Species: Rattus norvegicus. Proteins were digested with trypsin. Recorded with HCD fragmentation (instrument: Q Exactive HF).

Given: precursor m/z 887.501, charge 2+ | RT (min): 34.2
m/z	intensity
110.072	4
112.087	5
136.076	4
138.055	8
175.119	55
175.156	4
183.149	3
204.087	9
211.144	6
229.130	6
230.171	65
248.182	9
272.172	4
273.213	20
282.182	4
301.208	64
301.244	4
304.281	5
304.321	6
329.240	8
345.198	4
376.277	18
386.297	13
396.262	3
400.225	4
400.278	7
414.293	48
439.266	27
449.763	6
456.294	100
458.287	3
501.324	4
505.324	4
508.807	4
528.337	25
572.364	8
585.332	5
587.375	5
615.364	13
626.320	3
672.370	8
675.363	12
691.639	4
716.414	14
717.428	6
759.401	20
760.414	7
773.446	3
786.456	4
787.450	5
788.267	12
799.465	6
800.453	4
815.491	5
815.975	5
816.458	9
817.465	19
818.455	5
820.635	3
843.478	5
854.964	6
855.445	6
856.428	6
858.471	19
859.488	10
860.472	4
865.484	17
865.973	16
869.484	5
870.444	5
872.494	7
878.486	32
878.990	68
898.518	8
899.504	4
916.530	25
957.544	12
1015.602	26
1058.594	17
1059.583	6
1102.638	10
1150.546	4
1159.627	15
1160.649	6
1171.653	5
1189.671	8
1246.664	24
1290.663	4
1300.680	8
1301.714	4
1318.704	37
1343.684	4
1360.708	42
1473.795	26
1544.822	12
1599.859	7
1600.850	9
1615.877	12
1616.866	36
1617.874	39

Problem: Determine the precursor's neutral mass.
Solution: From (m/z − 1.00728) × 2 we get 1772.987 Da.

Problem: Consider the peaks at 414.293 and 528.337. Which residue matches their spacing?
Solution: The step is 114.044; asparagine (N) has residue mass 114.043 and matches it.

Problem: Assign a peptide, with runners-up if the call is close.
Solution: [+229.1629]-AINSTTVVSSEPLAR, secure, 99%

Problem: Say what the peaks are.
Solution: y4 = 456.294, precursor-NH3²⁺ = 878.990, intact tag = 230.171, b1 = 301.208, y1 = 175.119, b2 = 414.293, y13 = 1360.708, b11 = 1318.704, precursor-H2O²⁺ = 878.486, y4-NH3 = 439.266, b8 = 1015.602, y14 = 1473.795, b3 = 528.337, b7 = 916.530, y12 = 1246.664, a1 = 273.213, y7 = 759.401, b6 = 817.465, y8 = 858.471, y10 = 1058.594, y11 = 1159.627, b5 = 716.414, a2 = 386.297, b4 = 615.364, y9 = 957.544, b9 = 1102.638, b14 M+1 = 1600.850, y6 = 672.370, b11-H2O = 1300.680, b7-H2O = 898.518, b10 = 1189.671, b14 = 1599.859, b6-H2O = 799.465, int. PL = 211.144, y2-NH3 = 229.130, b10-H2O = 1171.653, y5 = 585.332, a4 = 587.375, Imm-R-NH3 = 112.087, y13-NH3 = 1343.684, b7-NH3 = 899.504, int. PLA = 282.182, int. PL-CO = 183.149

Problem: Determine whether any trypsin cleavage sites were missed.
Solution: No site was missed.

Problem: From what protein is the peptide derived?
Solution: GPRIN family member 3 (Gprin3, A0ABK0LZG4), residues 272 to 286.